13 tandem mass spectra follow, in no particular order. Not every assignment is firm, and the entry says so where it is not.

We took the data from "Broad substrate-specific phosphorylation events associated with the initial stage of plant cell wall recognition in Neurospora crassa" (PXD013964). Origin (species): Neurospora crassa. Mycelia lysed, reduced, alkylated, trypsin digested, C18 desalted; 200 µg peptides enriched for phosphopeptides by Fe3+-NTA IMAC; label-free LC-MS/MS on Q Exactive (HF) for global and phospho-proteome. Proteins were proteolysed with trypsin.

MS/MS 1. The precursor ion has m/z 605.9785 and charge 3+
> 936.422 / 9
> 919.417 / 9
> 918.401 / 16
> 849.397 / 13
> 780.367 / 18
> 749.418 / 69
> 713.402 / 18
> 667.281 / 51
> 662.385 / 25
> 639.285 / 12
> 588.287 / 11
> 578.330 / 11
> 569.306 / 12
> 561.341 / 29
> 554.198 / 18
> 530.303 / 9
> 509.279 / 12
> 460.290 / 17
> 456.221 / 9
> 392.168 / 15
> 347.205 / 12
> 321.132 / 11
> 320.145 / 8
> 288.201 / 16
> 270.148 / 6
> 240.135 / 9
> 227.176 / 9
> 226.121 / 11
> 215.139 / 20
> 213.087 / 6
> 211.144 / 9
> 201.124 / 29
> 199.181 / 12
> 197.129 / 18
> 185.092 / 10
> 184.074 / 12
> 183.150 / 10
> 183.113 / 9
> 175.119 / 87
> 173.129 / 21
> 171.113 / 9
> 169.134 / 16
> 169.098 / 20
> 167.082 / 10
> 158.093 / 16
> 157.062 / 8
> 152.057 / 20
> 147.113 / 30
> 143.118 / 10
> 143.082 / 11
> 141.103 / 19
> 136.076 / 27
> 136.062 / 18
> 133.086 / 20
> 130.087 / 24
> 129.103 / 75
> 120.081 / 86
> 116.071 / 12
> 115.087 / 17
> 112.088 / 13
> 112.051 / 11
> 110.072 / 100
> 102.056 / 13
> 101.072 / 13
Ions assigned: 112.088 [immonium R-NH3] | 158.093 [y1-NH3] | 175.119 [y1] | 347.205 [y3] | 456.221 [b4-H3PO4] | 460.290 [y4] | 554.198 [b4] | 561.341 [y5] | 569.306 [b5-H3PO4] | 639.285 [a5] | 662.385 [y6] | 667.281 [b5] | 749.418 [y7] | 780.367 [b6] | 849.397 [b7-H2O] | 936.422 [b8-H2O]
Peptide: RT(ph)TDILSSISTTLTAR (0.60); alternatively RTT(ph)DILSSISTTLTAR (0.40)
The fragments leave the site open.
Species: Neurospora crassa
Neutral mass: 1814.914 Da

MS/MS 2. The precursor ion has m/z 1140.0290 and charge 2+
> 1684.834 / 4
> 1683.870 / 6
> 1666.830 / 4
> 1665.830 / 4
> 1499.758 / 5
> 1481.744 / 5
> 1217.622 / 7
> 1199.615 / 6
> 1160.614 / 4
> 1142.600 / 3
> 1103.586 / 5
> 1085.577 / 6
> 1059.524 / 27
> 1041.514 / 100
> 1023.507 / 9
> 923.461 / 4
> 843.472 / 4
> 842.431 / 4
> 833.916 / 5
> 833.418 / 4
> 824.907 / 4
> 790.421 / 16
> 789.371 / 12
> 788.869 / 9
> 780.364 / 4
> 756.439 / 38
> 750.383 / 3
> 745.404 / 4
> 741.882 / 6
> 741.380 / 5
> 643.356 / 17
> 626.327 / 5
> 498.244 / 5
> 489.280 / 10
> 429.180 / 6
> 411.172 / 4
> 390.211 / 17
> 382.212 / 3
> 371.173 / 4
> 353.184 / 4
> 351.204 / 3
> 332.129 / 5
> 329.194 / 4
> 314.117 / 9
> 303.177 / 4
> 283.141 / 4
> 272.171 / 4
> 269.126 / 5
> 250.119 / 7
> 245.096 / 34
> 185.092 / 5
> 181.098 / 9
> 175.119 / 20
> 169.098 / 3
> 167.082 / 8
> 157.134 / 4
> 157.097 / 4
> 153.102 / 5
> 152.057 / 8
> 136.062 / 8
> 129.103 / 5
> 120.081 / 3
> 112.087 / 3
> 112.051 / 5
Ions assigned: 112.087 [immonium R-NH3] | 157.134 [a2] | 175.119 [y1] | 283.141 [internal PAN] | 303.177 [y2] | 314.117 [internal M(ox)PS-H2O] | 332.129 [internal M(ox)PS] | 351.204 [b4-H3PO4] | 353.184 [internal PSPA] | 390.211 [y3] | 429.180 [internal PM(ox)PS] | 489.280 [y4] | 498.244 [b5-H3PO4] | 741.380 [y15-H2O++] | 741.882 [y15-NH3++] | 750.383 [y15++] | 756.439 [y7] | 833.418 [y17-H2O++] | 833.916 [y17-NH3++] | 842.431 [y17++] | 843.472 [y8] | 1085.577 [y10-H2O] | 1103.586 [y10] | 1142.600 [y11-H2O] | 1160.614 [y11] | 1199.615 [y12-H2O] | 1217.622 [y12] | 1481.744 [y15-H2O] | 1499.758 [y15] | 1665.830 [y17-H2O] | 1666.830 [y17-NH3] | 1683.870 [y17]
Peptide: AIS(ph)PM(ox)PSPANGGPYSPGLVSQR (0.98)
Formula: C95H152N27O34PS
Species: Neurospora crassa
Neutral mass: 2278.043 Da
Order not shown by the fragments: A1-M5, P6-S7, P8-N10, P13-Y14, P16-L18

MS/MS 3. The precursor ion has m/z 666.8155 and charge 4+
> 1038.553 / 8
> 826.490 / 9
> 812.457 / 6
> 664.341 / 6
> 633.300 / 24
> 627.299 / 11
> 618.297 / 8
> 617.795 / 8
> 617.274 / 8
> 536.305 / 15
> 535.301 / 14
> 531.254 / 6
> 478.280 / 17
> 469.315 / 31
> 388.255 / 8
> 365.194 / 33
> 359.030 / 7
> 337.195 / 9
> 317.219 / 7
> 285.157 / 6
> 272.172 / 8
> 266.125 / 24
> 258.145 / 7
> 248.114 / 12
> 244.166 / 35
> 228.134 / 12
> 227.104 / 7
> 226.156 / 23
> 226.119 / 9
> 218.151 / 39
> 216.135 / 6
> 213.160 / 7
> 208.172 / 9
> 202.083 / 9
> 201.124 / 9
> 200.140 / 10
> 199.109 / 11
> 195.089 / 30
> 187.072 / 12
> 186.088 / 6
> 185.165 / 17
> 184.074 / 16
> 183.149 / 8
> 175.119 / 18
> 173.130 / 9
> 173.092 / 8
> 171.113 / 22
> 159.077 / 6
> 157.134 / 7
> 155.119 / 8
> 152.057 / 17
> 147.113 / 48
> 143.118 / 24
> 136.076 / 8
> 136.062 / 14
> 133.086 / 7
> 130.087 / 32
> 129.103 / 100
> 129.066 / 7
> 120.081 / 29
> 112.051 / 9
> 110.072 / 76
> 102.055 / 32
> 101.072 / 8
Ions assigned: 102.055 [immonium E] | 129.103 [y1-H2O] | 130.087 [y1-NH3] | 143.118 [a2] | 147.113 [y1] | 171.113 [b2] | 226.156 [y2-H2O] | 244.166 [y2] | 285.157 [b3] | 469.315 [y4] | 812.457 [y7] | 1038.553 [y9]
Peptide: VANSIVSKEPADM(ox)ST(ph)PELDDPKPK (0.40); alternatively VANSIVSKEPADM(ox)S(ph)TPELDDPKPK (0.15); alternatively VANS(ph)IVSKEPADM(ox)STPELDDPKPK (0.15); alternatively VANSIVS(ph)KEPADM(ox)STPELDDPKPK (0.15)
The fragments leave the site open.
Species: Neurospora crassa
Neutral mass: 2663.233 Da

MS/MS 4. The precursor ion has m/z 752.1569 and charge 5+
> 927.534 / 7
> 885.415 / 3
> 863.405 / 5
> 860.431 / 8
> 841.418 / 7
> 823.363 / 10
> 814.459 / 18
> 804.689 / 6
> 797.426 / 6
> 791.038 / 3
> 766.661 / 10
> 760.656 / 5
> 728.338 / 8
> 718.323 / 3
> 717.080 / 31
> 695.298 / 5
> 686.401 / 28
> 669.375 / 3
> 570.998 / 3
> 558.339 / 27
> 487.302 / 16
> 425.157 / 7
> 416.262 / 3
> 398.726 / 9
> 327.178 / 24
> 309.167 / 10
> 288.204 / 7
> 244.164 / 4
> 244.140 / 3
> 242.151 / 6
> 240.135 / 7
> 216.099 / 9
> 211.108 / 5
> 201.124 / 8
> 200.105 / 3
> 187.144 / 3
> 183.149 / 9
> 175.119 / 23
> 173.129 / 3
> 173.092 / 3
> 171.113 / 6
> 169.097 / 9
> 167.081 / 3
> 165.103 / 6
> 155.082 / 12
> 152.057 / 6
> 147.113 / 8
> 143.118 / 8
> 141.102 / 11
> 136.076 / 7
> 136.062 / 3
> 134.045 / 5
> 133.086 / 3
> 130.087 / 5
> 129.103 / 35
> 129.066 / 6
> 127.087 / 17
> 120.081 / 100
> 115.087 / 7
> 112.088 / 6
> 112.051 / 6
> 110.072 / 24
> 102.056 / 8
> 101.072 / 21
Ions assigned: 101.072 [immonium Q] | 110.072 [immonium H] | 112.088 [immonium R-NH3] | 120.081 [immonium F] | 143.118 [internal LG-CO] | 171.113 [internal LG] | 175.119 [y1] | 200.105 [internal QA] | 216.099 [internal QS] | 242.151 [internal QL] | 244.140 [b2] | 288.204 [y2] | 327.178 [b3-H3PO4] | 416.262 [y3] | 425.157 [b3] | 487.302 [y4] | 558.339 [y5] | 669.375 [y6-NH3] | 686.401 [y6] | 766.661 [b20+++] | 797.426 [y7-NH3] | 814.459 [y7] | 823.363 [b22+++] | 885.415 [b16-H3PO4++] | 927.534 [y8]
Peptide: RST(ph)PDDSRPQSHASQHSQSQLGFSQLQQAAQLR (0.75); alternatively RS(ph)TPDDSRPQSHASQHSQSQLGFSQLQQAAQLR (0.05); alternatively other (0.20)
The fragments leave the site open.
Neutral mass: 3755.748 Da

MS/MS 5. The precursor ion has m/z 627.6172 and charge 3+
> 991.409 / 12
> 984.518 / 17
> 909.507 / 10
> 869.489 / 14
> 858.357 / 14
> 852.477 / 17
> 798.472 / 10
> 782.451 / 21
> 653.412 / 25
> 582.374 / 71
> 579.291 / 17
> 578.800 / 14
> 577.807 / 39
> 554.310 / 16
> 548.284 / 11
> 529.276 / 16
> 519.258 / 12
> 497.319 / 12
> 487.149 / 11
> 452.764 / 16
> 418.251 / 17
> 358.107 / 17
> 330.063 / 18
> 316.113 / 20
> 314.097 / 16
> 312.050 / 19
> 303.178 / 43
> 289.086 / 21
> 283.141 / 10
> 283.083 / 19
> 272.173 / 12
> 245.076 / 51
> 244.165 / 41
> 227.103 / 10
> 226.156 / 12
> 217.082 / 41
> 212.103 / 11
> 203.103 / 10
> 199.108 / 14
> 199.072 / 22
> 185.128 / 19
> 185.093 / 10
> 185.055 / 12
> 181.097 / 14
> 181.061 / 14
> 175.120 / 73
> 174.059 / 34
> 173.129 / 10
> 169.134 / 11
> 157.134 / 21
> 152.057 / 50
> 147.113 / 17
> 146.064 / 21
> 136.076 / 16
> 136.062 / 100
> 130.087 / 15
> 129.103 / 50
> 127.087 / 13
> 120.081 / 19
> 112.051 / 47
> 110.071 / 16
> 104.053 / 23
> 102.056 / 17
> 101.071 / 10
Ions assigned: 102.056 [immonium E] | 104.053 [immonium M] | 129.103 [y1-H2O] | 130.087 [y1-NH3] | 147.113 [y1] | 217.082 [a2] | 226.156 [y2-H2O] | 244.165 [y2] | 245.076 [b2] | 316.113 [b3] | 798.472 [y7]
Peptide: DEAMESAAPT(ph)PVTEKPK (0.75); alternatively DEAMES(ph)AAPTPVTEKPK (0.15)
The fragments leave the site open.
Species: Neurospora crassa
Neutral mass: 1879.830 Da

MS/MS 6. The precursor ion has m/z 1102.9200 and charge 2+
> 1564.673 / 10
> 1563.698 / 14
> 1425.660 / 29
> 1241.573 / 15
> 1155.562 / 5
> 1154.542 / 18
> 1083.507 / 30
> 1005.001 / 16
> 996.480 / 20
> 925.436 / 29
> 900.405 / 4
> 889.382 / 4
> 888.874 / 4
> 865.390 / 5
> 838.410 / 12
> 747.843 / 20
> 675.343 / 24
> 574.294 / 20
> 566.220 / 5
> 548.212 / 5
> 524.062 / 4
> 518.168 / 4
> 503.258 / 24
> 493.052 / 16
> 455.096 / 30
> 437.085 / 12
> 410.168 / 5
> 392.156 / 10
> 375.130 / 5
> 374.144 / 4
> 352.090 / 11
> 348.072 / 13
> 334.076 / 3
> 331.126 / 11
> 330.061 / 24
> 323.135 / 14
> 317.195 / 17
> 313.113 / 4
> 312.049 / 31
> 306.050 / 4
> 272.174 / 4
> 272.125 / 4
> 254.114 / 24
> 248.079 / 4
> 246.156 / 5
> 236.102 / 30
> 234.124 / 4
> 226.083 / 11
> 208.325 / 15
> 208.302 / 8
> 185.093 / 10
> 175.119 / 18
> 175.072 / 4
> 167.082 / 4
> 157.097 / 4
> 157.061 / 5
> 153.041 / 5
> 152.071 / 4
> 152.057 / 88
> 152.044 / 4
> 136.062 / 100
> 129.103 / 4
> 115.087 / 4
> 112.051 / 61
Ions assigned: 157.061 [b2-H2O] | 175.072 [b2] | 175.119 [y1] | 246.156 [y2] | 254.114 [internal PSS-H2O] | 272.125 [internal PSS] | 317.195 [y3] | 331.126 [b4-H3PO4] | 352.090 [internal SS(ph)P] | 503.258 [y5] | 574.294 [y6] | 675.343 [y7] | 747.843 [y16-H3PO4++] | 838.410 [y8] | 888.874 [y18++] | 889.382 [y18++ iso1] | 925.436 [y9] | 996.480 [y10] | 1083.507 [y11] | 1154.542 [y12] | 1241.573 [y13] | 1425.660 [y15]
Peptide: SSSS(ph)PSS(ph)PSSASASYTAGEAAR (0.65); alternatively SSS(ph)SPSS(ph)PSSASASYTAGEAAR (0.20); alternatively SS(ph)SSPSS(ph)PSSASASYTAGEAAR (0.05)
The fragments leave the site open.
Species: Neurospora crassa
Neutral mass: 2203.825 Da

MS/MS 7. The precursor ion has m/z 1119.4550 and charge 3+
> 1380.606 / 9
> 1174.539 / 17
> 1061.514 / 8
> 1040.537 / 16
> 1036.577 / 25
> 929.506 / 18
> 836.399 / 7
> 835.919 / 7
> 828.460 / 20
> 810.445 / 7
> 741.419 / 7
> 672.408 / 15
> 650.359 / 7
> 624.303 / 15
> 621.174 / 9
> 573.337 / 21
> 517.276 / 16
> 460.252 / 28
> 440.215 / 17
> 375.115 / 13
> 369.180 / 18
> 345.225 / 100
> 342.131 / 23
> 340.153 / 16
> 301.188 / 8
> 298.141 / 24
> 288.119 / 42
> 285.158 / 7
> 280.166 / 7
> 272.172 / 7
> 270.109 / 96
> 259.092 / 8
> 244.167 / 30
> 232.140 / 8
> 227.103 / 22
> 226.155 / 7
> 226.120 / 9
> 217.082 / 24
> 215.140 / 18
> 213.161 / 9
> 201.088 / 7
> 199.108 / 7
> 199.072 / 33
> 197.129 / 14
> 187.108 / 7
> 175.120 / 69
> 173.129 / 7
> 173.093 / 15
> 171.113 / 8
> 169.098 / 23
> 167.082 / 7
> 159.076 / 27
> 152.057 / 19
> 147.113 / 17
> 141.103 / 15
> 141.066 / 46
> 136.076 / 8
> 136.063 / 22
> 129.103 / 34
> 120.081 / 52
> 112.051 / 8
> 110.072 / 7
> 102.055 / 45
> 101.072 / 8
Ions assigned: 101.072 [immonium Q] | 102.055 [immonium E] | 120.081 [immonium F] | 141.066 [b2-H2O] | 159.076 [b2] | 171.113 [internal LG] | 175.120 [y1] | 199.072 [internal SE-H2O] | 213.161 [internal VI] | 217.082 [internal SE] | 270.109 [b3-H2O] | 288.119 [b3] | 345.225 [y3] | 440.215 [b5-H2O] | 460.252 [y4] | 573.337 [y5] | 672.408 [y6] | 741.419 [y7-H3PO4] | 828.460 [y8-H3PO4] | 929.506 [y9-H3PO4]
Peptide: ASELGGSET(ph)PDRAQNDDFDDETSS(ph)VIDGLR (0.40); alternatively ASELGGS(ph)ETPDRAQNDDFDDETSS(ph)VIDGLR (0.20); alternatively ASELGGSET(ph)PDRAQNDDFDDETS(ph)SVIDGLR (0.15); alternatively ASELGGS(ph)ETPDRAQNDDFDDETS(ph)SVIDGLR (0.05); alternatively other (0.20)
The fragments leave the site open.
Species: Neurospora crassa
Neutral mass: 3355.343 Da

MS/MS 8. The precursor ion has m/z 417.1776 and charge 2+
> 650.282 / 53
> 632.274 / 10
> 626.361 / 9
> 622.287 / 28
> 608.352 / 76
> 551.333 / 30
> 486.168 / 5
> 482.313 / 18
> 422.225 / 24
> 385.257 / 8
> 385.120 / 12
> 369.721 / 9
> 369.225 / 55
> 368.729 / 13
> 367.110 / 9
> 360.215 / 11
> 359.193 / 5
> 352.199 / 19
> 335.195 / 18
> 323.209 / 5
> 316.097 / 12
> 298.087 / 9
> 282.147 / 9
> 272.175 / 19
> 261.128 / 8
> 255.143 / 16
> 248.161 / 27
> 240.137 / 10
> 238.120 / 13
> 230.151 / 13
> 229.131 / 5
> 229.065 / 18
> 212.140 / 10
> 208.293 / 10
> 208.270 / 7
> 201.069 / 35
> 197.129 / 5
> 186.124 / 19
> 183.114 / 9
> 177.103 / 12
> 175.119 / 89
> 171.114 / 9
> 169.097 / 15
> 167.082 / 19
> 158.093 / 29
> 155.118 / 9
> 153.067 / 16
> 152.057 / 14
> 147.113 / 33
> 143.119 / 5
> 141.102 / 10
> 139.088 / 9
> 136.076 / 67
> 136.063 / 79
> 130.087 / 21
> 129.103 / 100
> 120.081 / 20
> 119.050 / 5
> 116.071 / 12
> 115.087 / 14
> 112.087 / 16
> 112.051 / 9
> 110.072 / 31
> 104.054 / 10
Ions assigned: 104.054 [immonium M] | 129.103 [y1-H2O] | 130.087 [y1-NH3] | 147.113 [y1] | 183.114 [b2-H3PO4] | 230.151 [y2-H2O] | 248.161 [y2] | 335.195 [y3] | 422.225 [y4] | 622.287 [y6-H3PO4]
Peptide: LS(ph)MSSTK (0.90)
Formula: C30H57N8O15PS
Species: Neurospora crassa
Neutral mass: 832.341 Da
Order not shown by the fragments: L1-M3

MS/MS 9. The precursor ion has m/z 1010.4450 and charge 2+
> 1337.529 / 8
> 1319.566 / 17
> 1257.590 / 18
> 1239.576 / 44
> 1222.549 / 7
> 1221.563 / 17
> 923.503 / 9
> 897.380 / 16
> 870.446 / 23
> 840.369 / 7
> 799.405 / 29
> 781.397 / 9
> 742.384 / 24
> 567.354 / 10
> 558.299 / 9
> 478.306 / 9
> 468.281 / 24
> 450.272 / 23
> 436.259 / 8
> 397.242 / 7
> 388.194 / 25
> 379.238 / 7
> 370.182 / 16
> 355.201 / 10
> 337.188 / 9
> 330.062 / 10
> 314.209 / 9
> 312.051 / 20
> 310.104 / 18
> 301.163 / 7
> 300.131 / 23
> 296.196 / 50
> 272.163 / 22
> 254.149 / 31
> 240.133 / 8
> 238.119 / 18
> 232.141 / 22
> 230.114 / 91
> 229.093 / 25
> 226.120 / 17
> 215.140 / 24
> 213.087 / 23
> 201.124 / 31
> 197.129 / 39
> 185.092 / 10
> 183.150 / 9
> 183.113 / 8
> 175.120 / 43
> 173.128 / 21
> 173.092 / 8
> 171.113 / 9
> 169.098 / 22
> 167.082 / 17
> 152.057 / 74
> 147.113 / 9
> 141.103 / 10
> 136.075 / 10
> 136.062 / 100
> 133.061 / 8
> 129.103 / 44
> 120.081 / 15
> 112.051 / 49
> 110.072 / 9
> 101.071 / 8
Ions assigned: 175.120 [y1] | 197.129 [b2-H2O] | 215.140 [b2] | 226.120 [internal AGP] | 232.141 [y2] | 254.149 [internal TVA-H2O] | 272.163 [internal TVA] | 296.196 [b3-H2O] | 301.163 [y3-H3PO4] | 314.209 [b3] | 355.201 [internal PSGL] | 388.194 [y4-H3PO4] | 468.281 [b5-H3PO4] | 558.299 [y6-H3PO4] | 567.354 [b6-H3PO4] | 742.384 [y8-H3PO4] | 799.405 [y9-H3PO4] | 840.369 [y8] | 870.446 [y10-H3PO4] | 897.380 [y9] | 1257.590 [y15-H3PO4]
Peptide: LTVAT(ph)VGGGSEAGPSGLSS(ph)GR (0.85); alternatively LTVAT(ph)VGGGSEAGPSGLS(ph)SGR (0.10)
The fragments leave the site open.
Formula: C76H132N24O36P2
Species: Neurospora crassa
Neutral mass: 2018.875 Da
Order not shown by the fragments: L1-T2, A4-A12, P14-S19

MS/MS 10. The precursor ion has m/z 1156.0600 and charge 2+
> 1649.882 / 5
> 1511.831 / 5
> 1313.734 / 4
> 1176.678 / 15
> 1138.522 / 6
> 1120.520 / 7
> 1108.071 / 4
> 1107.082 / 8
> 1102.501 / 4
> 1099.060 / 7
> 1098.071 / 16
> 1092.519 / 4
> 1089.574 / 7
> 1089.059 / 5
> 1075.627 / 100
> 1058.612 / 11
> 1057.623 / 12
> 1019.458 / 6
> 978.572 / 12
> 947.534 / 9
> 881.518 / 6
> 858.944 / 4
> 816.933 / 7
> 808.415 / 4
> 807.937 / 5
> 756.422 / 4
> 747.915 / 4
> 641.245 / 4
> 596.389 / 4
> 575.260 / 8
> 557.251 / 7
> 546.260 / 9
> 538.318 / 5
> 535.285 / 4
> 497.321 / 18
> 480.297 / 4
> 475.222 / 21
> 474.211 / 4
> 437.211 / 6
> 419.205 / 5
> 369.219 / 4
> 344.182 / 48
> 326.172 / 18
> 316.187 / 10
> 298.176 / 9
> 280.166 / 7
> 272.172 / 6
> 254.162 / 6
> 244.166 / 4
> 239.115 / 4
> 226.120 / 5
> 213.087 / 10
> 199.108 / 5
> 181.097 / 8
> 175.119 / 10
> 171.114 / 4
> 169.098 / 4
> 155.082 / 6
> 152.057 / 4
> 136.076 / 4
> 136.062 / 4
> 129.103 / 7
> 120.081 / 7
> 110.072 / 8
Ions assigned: 110.072 [immonium H] | 129.103 [y1-H2O] | 171.114 [internal PT-CO] | 181.097 [internal PT-H2O] | 199.108 [internal PT] | 213.087 [b2-H2O] | 239.115 [internal TH] | 244.166 [y2] | 254.162 [internal PR] | 280.166 [internal TVP-H2O] | 298.176 [internal TVP] | 316.187 [a3] | 326.172 [b3-H2O] | 344.182 [b3] | 475.222 [b4] | 480.297 [y4-NH3] | 497.321 [y4] | 538.318 [y10++] | 546.260 [b5] | 596.389 [y5] | 747.915 [y14-NH3++] | 756.422 [y14++] | 881.518 [y8] | 978.572 [y9] | 1057.623 [y10-H2O] | 1075.627 [y10] | 1107.082 [parent-H3PO4++] | 1138.522 [b11-H3PO4] | 1176.678 [y11] | 1313.734 [y12] | 1511.831 [y14]
Peptide: (ac)-STIMASS(ph)PTHTPPPSTVPRPK (0.80); alternatively (ac)-STIMAS(ph)SPTHTPPPSTVPRPK (0.15)
The fragments leave the site open.
Species: Neurospora crassa
Neutral mass: 2310.105 Da

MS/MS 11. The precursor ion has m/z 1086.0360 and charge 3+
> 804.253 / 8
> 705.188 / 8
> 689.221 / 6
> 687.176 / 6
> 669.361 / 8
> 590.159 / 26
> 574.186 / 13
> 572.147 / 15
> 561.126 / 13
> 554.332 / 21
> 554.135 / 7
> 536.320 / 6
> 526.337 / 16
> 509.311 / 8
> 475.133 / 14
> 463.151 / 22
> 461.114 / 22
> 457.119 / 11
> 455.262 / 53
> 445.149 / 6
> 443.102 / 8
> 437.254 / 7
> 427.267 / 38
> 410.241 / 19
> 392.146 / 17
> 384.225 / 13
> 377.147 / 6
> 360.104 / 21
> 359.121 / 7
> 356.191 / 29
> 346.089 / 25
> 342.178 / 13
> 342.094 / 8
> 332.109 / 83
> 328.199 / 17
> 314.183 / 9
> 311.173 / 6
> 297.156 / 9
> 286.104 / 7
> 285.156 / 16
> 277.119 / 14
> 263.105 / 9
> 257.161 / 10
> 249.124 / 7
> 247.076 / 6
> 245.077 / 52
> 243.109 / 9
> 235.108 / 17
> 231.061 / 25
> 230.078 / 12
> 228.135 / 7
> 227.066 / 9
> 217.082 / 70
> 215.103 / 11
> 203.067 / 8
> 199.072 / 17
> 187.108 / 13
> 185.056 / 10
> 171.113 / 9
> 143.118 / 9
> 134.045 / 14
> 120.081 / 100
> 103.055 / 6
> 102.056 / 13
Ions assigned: 102.056 [immonium E] | 120.081 [immonium F] | 134.045 [y1] | 143.118 [a2] | 171.113 [b2] | 187.108 [internal VD-CO] | 203.067 [internal DD-CO] | 215.103 [internal VD] | 217.082 [y2-H3PO4] | 227.066 [internal DE-H2O] | 228.135 [b3] | 230.078 [internal ND] | 231.061 [internal DD] | 235.108 [internal DF-CO] | 243.109 [internal AGGG] | 245.077 [internal DE] | 247.076 [internal MD] | 249.124 [internal FE-CO] | 257.161 [a4] | 263.105 [internal DF] | 277.119 [internal FE] | 285.156 [b4] | 314.183 [a5] | 332.109 [y3-H3PO4] | 342.094 [internal DED-H2O] | 342.178 [b5] | 346.089 [internal DDD] | 359.121 [internal DEN] | 360.104 [internal DED] | 377.147 [internal NDF] | 392.146 [internal DFE] | 427.267 [a6] | 437.254 [b6-H2O] | 455.262 [b6] | 461.114 [internal DDDD] | 463.151 [y4-H3PO4] | 475.133 [internal DEDD] | 526.337 [a7] | 536.320 [b7-H2O] | 554.332 [b7] | 561.126 [y4] | 669.361 [b8]
Peptide: VAGGGLVDEDDDDENDFEDVDDDDEMDT(ph)D (0.90)
Formula: C124H179N30O69PS
Species: Neurospora crassa
Neutral mass: 3255.086 Da
Order not shown by the fragments: V1-A2, E9-E25, M26-T28

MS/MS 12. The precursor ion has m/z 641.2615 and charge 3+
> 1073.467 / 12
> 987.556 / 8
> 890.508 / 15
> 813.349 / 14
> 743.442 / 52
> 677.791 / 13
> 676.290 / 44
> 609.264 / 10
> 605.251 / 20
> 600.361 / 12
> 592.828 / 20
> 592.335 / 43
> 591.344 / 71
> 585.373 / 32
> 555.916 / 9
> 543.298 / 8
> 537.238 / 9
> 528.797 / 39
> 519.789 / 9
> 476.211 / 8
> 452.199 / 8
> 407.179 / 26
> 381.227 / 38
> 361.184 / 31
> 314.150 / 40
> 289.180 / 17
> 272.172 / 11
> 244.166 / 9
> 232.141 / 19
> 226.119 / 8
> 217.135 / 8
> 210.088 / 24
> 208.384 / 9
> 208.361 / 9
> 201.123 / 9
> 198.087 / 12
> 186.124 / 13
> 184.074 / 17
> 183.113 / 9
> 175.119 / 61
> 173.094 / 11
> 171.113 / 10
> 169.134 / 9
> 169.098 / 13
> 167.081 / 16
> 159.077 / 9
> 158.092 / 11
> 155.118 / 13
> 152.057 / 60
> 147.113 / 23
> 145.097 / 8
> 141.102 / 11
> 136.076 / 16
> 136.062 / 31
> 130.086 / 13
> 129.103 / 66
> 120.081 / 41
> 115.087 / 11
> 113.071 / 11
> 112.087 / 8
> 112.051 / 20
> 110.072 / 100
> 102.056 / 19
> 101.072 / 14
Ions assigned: 102.056 [immonium E] | 110.072 [immonium H] | 112.087 [immonium R-NH3] | 136.076 [immonium Y] | 158.092 [y1-NH3] | 159.077 [b2] | 175.119 [y1] | 232.141 [y2] | 361.184 [y3] | 407.179 [y7++] | 476.211 [y4] | 537.238 [y9++] | 605.251 [y5] | 609.264 [y11++] | 676.290 [y6] | 677.791 [y12++] | 813.349 [y7] | 1073.467 [y9]
Peptide: ASS(ph)IEHGSPYHAEDEGR (0.85); alternatively AS(ph)SIEHGSPYHAEDEGR (0.10)
The fragments leave the site open.
Formula: C76H113N24O33P
Species: Neurospora crassa
Neutral mass: 1920.763 Da
Order not shown by the fragments: A1-S2, S3-E5, G7-S8, P9-Y10

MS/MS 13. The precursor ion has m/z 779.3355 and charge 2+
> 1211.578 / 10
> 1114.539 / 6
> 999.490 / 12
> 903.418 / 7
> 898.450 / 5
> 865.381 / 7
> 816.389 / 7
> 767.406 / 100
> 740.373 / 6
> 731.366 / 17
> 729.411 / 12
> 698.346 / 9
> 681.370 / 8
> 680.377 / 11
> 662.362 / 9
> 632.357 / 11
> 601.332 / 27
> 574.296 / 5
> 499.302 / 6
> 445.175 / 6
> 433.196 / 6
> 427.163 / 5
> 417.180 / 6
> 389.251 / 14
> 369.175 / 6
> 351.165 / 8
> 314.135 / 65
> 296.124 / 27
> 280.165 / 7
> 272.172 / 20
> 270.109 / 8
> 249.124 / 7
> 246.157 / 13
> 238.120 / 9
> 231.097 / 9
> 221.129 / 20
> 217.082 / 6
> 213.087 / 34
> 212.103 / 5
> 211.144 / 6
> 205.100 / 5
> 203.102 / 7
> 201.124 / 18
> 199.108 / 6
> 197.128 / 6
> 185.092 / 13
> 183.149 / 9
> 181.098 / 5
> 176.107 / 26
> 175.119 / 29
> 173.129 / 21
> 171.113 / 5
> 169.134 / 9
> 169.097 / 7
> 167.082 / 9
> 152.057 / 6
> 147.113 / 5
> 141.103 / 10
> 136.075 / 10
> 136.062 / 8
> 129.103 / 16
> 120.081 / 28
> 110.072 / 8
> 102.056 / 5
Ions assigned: 120.081 [immonium F] | 175.119 [y1] | 221.129 [a2] | 249.124 [b2] | 296.124 [internal TPD-H2O] | 314.135 [internal TPD] | 389.251 [y3] | 433.196 [y7++] | 445.175 [internal PDTM] | 601.332 [y5] | 767.406 [y7-H3PO4] | 865.381 [y7] | 898.450 [y8-H3PO4] | 999.490 [y9-H3PO4] | 1211.578 [y11-H3PO4]
Peptide: FTPDTMPS(ph)PDTLR (0.99)
Formula: C64H101N16O25PS
Species: Neurospora crassa
Neutral mass: 1556.656 Da
Order not shown by the fragments: F1-T2, P3-M6, P7-S8, P9-D10, T11-L12